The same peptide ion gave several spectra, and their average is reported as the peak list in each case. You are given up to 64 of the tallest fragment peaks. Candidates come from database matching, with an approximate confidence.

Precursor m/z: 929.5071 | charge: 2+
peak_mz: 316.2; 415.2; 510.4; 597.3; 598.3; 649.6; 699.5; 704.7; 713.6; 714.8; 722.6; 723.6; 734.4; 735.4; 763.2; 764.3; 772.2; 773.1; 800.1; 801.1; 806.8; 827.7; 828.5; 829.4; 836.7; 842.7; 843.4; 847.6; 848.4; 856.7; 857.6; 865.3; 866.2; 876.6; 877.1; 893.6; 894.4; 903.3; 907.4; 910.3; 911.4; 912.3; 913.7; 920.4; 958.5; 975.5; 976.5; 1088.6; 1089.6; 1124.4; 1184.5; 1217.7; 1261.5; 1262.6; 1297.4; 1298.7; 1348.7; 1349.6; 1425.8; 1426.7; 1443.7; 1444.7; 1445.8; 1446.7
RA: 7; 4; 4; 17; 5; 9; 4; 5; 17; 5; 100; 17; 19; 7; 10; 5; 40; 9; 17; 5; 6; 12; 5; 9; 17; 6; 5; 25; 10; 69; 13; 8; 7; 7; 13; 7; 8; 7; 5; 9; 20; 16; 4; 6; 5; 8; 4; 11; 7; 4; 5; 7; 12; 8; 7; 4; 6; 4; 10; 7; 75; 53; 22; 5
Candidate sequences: {"SVEVPEELQLHSHLLK": "99%"}
Modifications: none
Chemical formula: C83H136N22O26
Theoretical neutral mass: 1856.9996 Da
Source protein: 2-oxoadipate dehydrogenase complex component E1 (Dhtkd1, Q4KLP0)
Protein's organism: Rattus norvegicus
Residues the ladder does not order: S1-V2, P5-E6, H13-L14
Fragment annotation:
316.2 b(3)
415.2 b(4)
510.4 y(4)
597.3 y(5)
598.3 y(5) isotope
722.6 y(12)^2+
734.4 y(6)
735.4 y(6) isotope
772.2 y(13)^2+
800.1 b(14)^2+
829.4 y(7)-H2O
836.7 y(14)^2+
847.6 y(7)
848.4 y(7) isotope
856.7 b(15)^2+
865.3 b(8)-H2O
877.1 y(15)-H2O^2+
920.4 precursor-H2O^2+
958.5 y(8)-NH3
975.5 y(8)
976.5 y(8) isotope
1088.6 y(9)
1089.6 y(9) isotope
1124.4 b(10)
1217.7 y(10)
1261.5 b(11)
1262.6 b(11) isotope
1348.7 b(12)
1349.6 b(12) isotope
1425.8 y(12)-H2O
1443.7 y(12)
1444.7 y(12) isotope

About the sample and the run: This one is from Rattus norvegicus. These are CID spectra. Fragments were measured at unit resolution, so match them within 0.5 m/z.